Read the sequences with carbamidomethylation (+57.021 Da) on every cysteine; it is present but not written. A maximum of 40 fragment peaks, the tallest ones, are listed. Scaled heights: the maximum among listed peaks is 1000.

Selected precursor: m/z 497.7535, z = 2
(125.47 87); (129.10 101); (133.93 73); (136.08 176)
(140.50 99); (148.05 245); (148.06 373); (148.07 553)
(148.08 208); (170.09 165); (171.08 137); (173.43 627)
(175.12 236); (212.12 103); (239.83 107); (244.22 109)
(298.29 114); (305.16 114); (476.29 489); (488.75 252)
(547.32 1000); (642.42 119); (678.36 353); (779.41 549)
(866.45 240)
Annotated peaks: 175.12 -> y1+ +R; 476.29 -> y4+ +STL; 547.32 -> y5+ +A; 678.36 -> y6+ +M; 779.41 -> y7+ +T; 866.45 -> y8+ +S; 488.75 -> precursor-H2O++
Possible sequences: {"QSTMASTLR": "99%"}
Modified residues: none; Chemical formula: C39H71N13O15S; Share of listed intensity explained: 47%; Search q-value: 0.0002; Source protein: Coiled-coil domain-containing protein 138 (Ccdc138, Q0VF22); Position in protein: 457-465; Protein's organism: Mus musculus; Observed mass: 993.492 Da; Order not shown by the fragments: S6-L8

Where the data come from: Sample: Mus musculus. Sample details: material: testis lysate; treatment: SLX/SLXL1 antibody immunoprecipitation. Proteins were proteolysed with trypsin. Dissociation method: HCD.